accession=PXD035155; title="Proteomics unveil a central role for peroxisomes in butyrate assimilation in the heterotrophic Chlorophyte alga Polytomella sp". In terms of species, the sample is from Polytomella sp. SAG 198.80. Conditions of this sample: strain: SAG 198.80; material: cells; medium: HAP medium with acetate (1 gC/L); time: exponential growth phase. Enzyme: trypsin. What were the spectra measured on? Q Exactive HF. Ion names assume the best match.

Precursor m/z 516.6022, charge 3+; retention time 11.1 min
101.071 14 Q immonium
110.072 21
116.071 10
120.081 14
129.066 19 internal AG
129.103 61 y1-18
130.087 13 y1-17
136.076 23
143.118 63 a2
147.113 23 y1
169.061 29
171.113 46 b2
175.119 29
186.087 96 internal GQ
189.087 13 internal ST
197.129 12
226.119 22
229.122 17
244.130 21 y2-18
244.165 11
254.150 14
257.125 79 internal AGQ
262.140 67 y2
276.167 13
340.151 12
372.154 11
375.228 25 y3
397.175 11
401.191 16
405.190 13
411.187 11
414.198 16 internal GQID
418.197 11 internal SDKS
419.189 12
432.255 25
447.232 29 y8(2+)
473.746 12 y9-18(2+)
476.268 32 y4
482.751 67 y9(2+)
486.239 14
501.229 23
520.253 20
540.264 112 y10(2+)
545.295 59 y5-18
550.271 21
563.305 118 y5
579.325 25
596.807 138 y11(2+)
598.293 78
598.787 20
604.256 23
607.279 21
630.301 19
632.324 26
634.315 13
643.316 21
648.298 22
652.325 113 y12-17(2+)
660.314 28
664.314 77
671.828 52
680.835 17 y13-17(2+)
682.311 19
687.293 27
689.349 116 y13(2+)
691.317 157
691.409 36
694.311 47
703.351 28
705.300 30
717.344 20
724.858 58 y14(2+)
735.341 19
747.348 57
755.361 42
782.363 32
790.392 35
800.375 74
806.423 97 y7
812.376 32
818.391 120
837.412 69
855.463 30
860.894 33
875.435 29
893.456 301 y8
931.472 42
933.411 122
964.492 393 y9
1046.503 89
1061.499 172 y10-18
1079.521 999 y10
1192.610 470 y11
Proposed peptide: VAGQIDASDKSTIDK, probability 99%
PTMs: none
Chemical formula: C64H110N18O26
Matched intensity: 66%
Cleavages seen: 12 of 14
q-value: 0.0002
Measured neutral mass: 1546.785 Da
Stretches of unproven order: G3-Q4, D9-K10